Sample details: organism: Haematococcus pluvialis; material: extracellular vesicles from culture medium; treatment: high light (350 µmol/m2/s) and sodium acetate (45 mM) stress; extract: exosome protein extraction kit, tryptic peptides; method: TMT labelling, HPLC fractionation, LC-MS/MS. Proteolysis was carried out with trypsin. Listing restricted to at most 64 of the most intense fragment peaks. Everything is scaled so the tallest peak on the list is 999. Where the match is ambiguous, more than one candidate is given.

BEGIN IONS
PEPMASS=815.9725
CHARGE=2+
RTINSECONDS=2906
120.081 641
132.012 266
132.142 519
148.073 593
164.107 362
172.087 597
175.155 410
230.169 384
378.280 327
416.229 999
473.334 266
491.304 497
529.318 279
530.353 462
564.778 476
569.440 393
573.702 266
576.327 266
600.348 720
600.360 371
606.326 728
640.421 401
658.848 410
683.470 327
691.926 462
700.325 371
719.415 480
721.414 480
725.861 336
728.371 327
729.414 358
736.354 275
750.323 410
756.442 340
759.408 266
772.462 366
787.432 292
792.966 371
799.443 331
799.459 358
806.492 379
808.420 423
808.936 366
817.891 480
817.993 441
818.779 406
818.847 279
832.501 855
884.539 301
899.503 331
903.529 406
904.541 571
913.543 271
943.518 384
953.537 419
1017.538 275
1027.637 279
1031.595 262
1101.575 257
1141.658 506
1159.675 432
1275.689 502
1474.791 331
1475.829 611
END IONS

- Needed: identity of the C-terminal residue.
  Lysine, i.e. K.

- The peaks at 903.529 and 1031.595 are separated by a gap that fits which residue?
  The gap equals 128.066 and corresponds to glutamine (Q), which has a residue mass of 128.059.

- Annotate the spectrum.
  {"230.169": "whole tag", "416.229": "b2", "491.304": "y2", "529.318": "b3", "600.360": "b4", "606.326": "y3", "719.415": "y4", "799.443": "b6", "832.501": "y5", "903.529": "y6", "1031.595": "y7"}

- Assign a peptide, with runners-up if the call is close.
  (tmt)-DALAQAILDDK(tmt)
Est. probability: 99%
Other possibilities: none in contention

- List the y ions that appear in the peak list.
  y2, y3, y4, y5, y6 and y7.